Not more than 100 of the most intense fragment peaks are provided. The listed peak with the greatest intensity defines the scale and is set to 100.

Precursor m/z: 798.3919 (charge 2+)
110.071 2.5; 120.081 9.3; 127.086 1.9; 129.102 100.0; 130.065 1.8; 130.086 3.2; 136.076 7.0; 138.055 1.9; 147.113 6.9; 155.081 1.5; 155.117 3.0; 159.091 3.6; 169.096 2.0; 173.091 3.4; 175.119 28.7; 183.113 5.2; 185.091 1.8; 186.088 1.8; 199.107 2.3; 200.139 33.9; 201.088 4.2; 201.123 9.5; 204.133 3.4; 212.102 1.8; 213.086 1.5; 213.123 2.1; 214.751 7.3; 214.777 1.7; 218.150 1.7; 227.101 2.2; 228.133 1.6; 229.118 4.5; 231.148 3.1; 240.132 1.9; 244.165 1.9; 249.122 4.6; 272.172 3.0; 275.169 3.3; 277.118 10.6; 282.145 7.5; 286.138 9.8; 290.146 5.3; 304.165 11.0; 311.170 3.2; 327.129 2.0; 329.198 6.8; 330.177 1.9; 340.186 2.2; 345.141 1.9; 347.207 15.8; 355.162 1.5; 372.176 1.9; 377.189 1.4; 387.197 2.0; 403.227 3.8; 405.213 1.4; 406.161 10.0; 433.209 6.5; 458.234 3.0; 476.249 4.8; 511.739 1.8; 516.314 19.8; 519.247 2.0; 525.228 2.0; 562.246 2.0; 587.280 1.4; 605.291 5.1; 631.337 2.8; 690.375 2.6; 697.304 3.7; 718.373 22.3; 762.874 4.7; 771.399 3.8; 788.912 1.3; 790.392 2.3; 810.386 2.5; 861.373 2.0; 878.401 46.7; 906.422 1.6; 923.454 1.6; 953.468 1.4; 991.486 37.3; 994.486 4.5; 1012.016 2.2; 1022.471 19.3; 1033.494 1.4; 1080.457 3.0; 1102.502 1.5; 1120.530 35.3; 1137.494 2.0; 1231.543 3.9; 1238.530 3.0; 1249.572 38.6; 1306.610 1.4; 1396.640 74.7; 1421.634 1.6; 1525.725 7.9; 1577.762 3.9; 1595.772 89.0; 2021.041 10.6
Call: AKFEELC(+57.02)SDLIDR (prob. 0.50); or AKFEELC(+57.02)SDLLDR (prob. 0.50)
The I/L forms fit the peaks equally well.
Peak annotations for the leading candidate: 175.12: y1; 290.15: y2; 403.23: y3; 516.31: y4; 631.34: y5; 991.49: y8; 1120.53: y9; 1249.57: y10; 1396.64: y11; 762.87: y12 2+; 200.14: b2; 347.21: b3; 476.25: b4; 605.29: b5; 718.37: b6; 878.40: b7; 1080.46: b9; 1102.50: y9-H2O; 1231.54: y10-H2O; 183.11: b2-NH3; 329.20: b3-H2O; 330.18: b3-NH3; 458.23: b4-H2O; 587.28: b5-H2O; 861.37: b7-NH3; 1595.77: p; 201.12: int(DL-CO); 229.12: int(DL); 249.12: int(FE-CO); 277.12: int(FE); 372.18: int(EEL); 405.21: int(KFE); 406.16: int(FEE); 519.25: int(FEEL); 120.08: imm. F

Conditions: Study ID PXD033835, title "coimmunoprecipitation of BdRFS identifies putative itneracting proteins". Source species: Brachypodium distachyon. Recorded for this sample: material: leaf; health: healthy; extract: co-immunoprecipitation eluate, in-gel trypsin digest. Digest: trypsin. Acquisition instrument: Q Exactive HF. Fragments with a clear isotope pattern were recalculated as singly charged ions.